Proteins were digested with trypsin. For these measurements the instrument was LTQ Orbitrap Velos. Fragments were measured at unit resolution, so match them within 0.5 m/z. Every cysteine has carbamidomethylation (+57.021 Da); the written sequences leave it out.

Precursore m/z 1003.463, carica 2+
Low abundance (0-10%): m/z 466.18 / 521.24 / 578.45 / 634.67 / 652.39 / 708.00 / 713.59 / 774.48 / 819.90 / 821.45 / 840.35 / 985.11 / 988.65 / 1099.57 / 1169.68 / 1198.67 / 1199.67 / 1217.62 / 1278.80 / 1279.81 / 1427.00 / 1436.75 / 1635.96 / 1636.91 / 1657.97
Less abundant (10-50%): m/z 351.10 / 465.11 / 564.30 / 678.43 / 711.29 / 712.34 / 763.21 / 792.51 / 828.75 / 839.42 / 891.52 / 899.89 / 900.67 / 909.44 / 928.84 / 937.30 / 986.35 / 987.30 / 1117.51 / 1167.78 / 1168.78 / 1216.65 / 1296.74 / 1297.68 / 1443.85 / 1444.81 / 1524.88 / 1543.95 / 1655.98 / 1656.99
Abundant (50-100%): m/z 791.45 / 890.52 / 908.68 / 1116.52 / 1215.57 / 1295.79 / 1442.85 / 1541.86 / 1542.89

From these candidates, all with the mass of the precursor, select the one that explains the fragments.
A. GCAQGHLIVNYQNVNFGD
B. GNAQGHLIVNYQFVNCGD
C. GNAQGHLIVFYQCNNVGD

Option B: GNAQGHLIVNYQFVNCGD. How many b and y ions match? 3 for A, 19 for B and 8 for C.

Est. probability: 99%
Interpreted peaks: 351.10 (y3) | 465.11 (y4) | 564.30 (y5) | 711.29 (y6) | 839.42 (y7) | 1116.52 (y9) | 1215.57 (y10) | 1635.96 (y14) | 678.43 (b7) | 791.45 (b8) | 890.52 (b9) | 1167.78 (b11) | 1295.79 (b12) | 1442.85 (b13) | 1541.86 (b14) | 1655.98 (b15) | 828.75 (b15^2) | 908.68 (b16^2) | 937.30 (b17^2) | 821.45 (y7-H2O) | 1099.57 (y9-NH3) | 1198.67 (y10-NH3) | 774.48 (b8-NH3) | 1524.88 (b14-NH3) | 466.18 (y4 13C) | 712.34 (y6 13C) | 792.51 (b8 13C) | 840.35 (y7 13C) | 891.52 (b9 13C) | 1117.51 (y9 13C) | 1168.78 (b11 13C) | 1216.65 (y10 13C) | 1296.74 (b12 13C) | 1443.85 (b13 13C) | 1542.89 (b14 13C) | 1636.91 (y14 13C) | 1656.99 (b15 13C)